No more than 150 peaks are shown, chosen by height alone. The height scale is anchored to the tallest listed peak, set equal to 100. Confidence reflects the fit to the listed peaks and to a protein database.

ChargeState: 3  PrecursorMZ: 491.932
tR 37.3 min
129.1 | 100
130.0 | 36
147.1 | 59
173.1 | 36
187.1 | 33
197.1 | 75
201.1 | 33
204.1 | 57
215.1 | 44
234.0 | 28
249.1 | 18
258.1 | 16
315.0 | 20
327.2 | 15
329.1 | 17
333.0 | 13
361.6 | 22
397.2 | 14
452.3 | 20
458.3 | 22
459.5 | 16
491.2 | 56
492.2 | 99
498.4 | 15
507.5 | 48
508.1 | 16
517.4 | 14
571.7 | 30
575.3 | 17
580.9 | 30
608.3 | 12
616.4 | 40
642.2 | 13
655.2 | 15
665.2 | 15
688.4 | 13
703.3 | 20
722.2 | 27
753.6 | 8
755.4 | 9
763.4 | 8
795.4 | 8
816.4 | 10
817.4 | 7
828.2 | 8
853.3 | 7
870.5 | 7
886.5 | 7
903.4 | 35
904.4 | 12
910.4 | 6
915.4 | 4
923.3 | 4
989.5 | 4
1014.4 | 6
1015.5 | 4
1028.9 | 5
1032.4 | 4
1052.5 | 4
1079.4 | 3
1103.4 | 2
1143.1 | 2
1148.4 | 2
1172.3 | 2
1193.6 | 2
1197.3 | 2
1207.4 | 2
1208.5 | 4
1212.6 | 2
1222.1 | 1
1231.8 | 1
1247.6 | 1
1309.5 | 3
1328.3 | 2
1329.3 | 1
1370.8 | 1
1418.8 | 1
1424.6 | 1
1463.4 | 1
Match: ELAEQSIKEIEGK
Probability correct: 99%
Formula: C63H108N16O24; Calculated monoisotopic mass: 1472.7722 Da; Intensity explained: 39%; Bond coverage: 9 of 12; Organism: Xenopus laevis; Observed mass: 1472.774 Da
Peak identities:
- 147.1: y1
- 204.1: y2
- 333.0: y3
- 575.3: y5
- 703.3: y6
- 816.4: y7
- 903.4: y8
- 452.3: y8++
- 580.9: y10++
- 616.4: y11++
- 129.1: y1-H2O
- 315.0: y3-H2O
- 886.5: y8-NH3
- 1014.4: y9-NH3
- 655.2: b12-H2O++
- 215.1: a2
- 571.7: b10++ or y10-H2O++
- 904.4: y8 isotope
- 1015.5: y9-NH3 isotope

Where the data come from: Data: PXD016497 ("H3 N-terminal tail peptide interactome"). Sample: Xenopus laevis. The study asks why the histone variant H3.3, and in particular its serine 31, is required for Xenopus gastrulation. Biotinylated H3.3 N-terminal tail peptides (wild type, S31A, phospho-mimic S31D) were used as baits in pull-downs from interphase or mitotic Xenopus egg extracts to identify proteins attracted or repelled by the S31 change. The sample: material: egg extract; extract: biotinylated H3.3 N-terminal tail peptide pull-down, streptavidin beads. The protease used was trypsin. The spectra come from Orbitrap Fusion, and fragmentation was by HCD. Fragment m/z values are accurate only to about 0.5.